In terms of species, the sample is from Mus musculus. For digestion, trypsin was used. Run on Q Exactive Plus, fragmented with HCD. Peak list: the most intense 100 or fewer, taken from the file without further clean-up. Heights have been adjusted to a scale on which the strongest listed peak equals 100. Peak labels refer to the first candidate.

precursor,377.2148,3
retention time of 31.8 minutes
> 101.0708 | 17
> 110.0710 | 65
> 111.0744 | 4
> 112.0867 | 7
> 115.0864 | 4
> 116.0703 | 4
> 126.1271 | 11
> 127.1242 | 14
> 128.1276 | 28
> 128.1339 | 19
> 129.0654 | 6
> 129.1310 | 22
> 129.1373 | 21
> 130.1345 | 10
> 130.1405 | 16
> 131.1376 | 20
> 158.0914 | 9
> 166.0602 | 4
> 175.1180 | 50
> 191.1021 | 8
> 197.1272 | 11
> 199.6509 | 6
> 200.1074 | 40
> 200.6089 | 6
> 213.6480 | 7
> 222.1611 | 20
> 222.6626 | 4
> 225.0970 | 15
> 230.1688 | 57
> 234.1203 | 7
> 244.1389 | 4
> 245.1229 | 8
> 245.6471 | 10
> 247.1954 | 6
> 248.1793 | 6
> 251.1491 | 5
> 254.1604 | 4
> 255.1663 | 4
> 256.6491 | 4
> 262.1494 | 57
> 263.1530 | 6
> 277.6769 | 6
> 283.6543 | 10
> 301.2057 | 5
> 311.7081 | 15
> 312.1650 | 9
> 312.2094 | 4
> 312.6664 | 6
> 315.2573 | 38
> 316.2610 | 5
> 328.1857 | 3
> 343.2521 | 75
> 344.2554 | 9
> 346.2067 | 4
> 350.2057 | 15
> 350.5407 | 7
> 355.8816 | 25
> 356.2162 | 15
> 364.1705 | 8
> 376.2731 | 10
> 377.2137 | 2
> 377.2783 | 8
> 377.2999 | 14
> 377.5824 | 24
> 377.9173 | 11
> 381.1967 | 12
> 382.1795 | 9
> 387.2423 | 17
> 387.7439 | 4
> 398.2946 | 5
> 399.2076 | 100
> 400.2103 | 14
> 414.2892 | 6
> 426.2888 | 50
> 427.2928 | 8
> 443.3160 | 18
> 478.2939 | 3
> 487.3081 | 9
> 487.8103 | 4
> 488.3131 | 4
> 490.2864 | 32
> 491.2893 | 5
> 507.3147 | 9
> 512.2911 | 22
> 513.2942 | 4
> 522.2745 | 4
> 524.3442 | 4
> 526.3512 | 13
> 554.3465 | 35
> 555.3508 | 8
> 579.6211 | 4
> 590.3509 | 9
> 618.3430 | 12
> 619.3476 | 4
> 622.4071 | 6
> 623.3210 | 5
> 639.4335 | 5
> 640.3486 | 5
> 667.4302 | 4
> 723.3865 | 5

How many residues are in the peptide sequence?
Number of residues: 7.

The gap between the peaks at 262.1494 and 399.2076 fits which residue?
gap=137.0582; residue=histidine (H); residue mass=137.0589

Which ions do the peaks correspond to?
| m/z | ion |
|---|---|
| 399.2076 | y3 |
| 343.2521 | b1 |
| 110.0710 | H immonium |
| 262.1494 | y2 |
| 230.1688 | cleaved tag |
| 426.2888 | b2-CH4SO |
| 175.1180 | y1 |
| 200.1074 | y3++ |
| 315.2573 | a1 |
| 554.3465 | b3-CH4SO |
| 490.2864 | b2 |
| 128.1276 | tag reporter |
| 355.8816 | prec-CH4SO+++ |
| 129.1310 | tag reporter |
| 512.2911 | y4 |
| 129.1373 | tag reporter |
| 131.1376 | tag reporter |
| 128.1339 | tag reporter |
| 101.0708 | Q immonium |
| 130.1405 | tag reporter |
| 356.2162 | prec-CH4SO+++ 13C |
| 225.0970 | int. HS |
| 127.1242 | tag reporter |
| 400.2103 | y3 13C |
| 618.3430 | b3 |
| 381.1967 | y3-H2O |
| 126.1271 | tag reporter |
| 130.1345 | tag reporter |
| 344.2554 | b1 13C |
| 382.1795 | y3-NH3 |
| 312.1650 | y5-NH3++ |
| 158.0914 | y1-NH3 |
| 590.3509 | a3 |
| 427.2928 | b2-CH4SO 13C |
| 555.3508 | b3-CH4SO 13C |
| 245.1229 | y2-NH3 |
| 191.1021 | y3-H2O++ |
| 112.0867 | R-NH3 immonium |
| 263.1530 | y2 13C |
| 312.6664 | y5-NH3++ 13C |
| 200.6089 | y3++ 13C |
| 491.2893 | b2 13C |
| 623.3210 | y5-NH3 |
| 251.1491 | int. IH |
| 316.2610 | a1 13C |
| 640.3486 | y5 |
| 723.3865 | y6-CH4SO |
| 111.0744 | H immonium 13C |
| 244.1389 | y2-H2O |
| 619.3476 | b3 13C |
| 256.6491 | y4++ |
| 667.4302 | b4-CH4SO |
| 513.2942 | y4 13C |
| 377.2137 | prec+++ |

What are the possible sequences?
{"[TMT6plex]-IM[Oxidation]QIHSR": "99%"}